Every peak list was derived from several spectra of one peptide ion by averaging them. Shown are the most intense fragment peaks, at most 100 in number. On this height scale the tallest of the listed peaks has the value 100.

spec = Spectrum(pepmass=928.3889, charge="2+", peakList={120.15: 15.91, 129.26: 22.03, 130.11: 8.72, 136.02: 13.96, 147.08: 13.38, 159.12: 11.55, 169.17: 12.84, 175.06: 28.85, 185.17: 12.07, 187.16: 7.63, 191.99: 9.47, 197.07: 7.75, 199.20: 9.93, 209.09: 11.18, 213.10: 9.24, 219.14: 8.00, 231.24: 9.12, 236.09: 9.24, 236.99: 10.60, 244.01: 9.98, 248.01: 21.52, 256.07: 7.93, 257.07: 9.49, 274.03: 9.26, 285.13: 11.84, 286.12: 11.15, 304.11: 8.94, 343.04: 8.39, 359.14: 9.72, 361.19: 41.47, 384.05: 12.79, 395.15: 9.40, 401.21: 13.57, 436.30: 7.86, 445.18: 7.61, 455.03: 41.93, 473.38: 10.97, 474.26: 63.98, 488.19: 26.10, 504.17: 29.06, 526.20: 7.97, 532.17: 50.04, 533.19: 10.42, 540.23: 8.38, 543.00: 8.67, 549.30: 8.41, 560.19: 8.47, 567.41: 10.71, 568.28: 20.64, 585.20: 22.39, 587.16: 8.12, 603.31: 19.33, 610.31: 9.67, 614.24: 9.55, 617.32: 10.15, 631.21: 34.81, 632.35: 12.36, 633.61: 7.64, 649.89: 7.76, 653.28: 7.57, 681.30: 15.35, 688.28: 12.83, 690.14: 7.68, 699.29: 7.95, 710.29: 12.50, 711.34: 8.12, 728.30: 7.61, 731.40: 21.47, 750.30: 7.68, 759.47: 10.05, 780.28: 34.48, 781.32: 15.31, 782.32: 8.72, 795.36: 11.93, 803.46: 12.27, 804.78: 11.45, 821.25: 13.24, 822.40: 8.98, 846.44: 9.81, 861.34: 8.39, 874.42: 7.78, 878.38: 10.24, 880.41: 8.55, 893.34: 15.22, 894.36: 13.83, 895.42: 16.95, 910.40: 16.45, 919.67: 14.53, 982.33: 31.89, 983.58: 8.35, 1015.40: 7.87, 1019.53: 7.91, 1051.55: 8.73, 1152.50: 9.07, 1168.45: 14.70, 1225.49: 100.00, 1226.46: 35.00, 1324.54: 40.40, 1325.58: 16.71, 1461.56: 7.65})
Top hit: SC[Carbamidomethyl]FHVGWSDYESPER
Certainty: high
Modifications: carbamidomethylation on C2 | Chemical formula: C81H110N22O27S | Matched intensity: 45% | Bond coverage: 13 of 14
Marked peaks:
175.06,y1
304.11,y2
401.21,y3
488.19,y4
617.32,y5
780.28,y6
895.42,y7
982.33,y8
1168.45,y9
1225.49,y10
1324.54,y11
1461.56,y12
731.40,y12^2
804.78,y13^2
248.01,b2
395.15,b3
532.17,b4
631.21,b5
688.28,b6
874.42,b7
728.30,b12^2
504.17,a4
603.31,a5
120.15,F immonium
136.02,Y immonium
159.12,W immonium
533.19,b4 iso1
632.35,b5 iso1
781.32,y6 iso1
1226.46,y10 iso1
1325.58,y11 iso1

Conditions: The sample was prepared from Zea mays. MS2 fragmentation method: HCD. Fragments were measured at unit resolution, so match them within 0.5 m/z.